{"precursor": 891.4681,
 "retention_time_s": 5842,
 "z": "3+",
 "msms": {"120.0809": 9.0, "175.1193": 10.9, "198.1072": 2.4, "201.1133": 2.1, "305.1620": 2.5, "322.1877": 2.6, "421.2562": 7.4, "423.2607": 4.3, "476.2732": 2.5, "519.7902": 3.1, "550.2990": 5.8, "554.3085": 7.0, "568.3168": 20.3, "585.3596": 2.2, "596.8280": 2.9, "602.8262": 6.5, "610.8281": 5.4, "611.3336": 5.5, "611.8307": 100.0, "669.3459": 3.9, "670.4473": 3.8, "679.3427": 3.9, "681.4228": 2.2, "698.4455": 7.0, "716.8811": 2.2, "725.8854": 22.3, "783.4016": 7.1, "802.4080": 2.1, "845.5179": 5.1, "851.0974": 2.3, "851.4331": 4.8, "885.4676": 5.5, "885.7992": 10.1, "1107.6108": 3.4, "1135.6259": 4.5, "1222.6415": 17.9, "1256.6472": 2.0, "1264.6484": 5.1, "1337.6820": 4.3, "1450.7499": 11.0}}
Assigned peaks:
175.1193	y1
322.1877	y2
421.2562	y3
550.2990	y4
679.3427	y5
476.2732	y6(2+)
519.7902	y7(2+)
1135.6259	y8
568.3168	y8(2+)
1337.6820	y10
669.3459	y10(2+)
783.4016	y12(2+)
585.3596	b5
698.4455	b6
845.5179	b7
423.2607	b7(2+)
1107.6108	b9
554.3085	b9(2+)
1222.6415	b10
1450.7499	b12
305.1620	y2-NH3
681.4228	b6-NH3
670.4473	a6
885.4676	precursor-H2O(3+)
885.7992	precursor-NH3(3+)
120.0809	imm F
Peptide call: [+144.1021]-RGIGGIFFDDLDSPSK[+144.1021]EEVFR 0.99
Mods: an iTRAQ 4-plex tag on the N-terminus and an iTRAQ 4-plex tag on K16
Matched intensity: 50%
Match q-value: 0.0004
Neutral mass: 2671.382 Da
Order not fixed by the main ion series: R1-G5, F8-D9

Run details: The material is from Homo sapiens. Sample conditions: strain: HCT116; material: cells; health: colorectal cancer; itraq mix: metastatic clone (116, 117) vs non-metastatic parent clone (114, 115). Protein digestion was performed with trypsin. MS/MS acquired on LTQ Orbitrap Velos.